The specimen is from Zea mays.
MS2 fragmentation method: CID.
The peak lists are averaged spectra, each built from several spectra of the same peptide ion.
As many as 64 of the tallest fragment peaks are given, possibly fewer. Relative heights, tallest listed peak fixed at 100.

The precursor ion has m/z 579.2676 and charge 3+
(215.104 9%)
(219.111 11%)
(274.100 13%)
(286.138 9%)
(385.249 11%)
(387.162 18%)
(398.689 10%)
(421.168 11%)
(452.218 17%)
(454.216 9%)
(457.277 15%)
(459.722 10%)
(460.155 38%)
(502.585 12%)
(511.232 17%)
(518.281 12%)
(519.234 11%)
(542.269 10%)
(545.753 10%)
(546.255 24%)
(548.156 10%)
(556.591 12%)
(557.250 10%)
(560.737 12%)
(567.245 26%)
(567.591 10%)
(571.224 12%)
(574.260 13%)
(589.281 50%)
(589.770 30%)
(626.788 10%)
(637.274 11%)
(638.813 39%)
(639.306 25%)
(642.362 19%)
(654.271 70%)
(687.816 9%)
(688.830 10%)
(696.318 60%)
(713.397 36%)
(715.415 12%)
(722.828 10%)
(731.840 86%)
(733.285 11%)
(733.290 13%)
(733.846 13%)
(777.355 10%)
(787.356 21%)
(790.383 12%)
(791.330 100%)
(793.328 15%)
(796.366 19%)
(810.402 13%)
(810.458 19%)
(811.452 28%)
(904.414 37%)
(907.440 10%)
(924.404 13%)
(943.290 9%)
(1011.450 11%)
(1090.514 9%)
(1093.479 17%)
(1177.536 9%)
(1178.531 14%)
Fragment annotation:
| m/z | ion |
|---|---|
| 452.218 | y(3) +YNR |
| 567.245 | y(4) +D |
| 654.271 | y(5) +S |
| 791.330 | y(6) +H |
| 904.414 | y(7) +I |
| 1090.514 | y(9) +SV |
| 545.753 | y(9)^2 |
| 1177.536 | y(10) +S |
| 589.281 | y(10)^2 |
| 638.813 | y(11)^2 +V |
| 696.318 | y(12)^2 +D |
| 731.840 | y(13)^2 +A |
| 796.366 | y(14)^2 +E |
| 274.100 | b(3) +SGE |
| 460.155 | b(5) +AD |
| 733.290 | b(8) +VSS |
| 387.162 | y(6)-H2O^2 |
| 687.816 | y(12)-NH3^2 |
| 722.828 | y(13)-H2O^2 |
| 787.356 | y(14)-H2O^2 |
| 215.104 | int. DV |
| 286.138 | int. ADV |
| 639.306 | y(11)^2+i |
Potential peptides:
* SGEADVSSVIHSDYNR (prob. 0.99)
PTMs: none; Calculated mass: 1734.7809 Da; Cleavages seen: 12 of 15; Stretches of unproven order: S1-G2, Y14-R16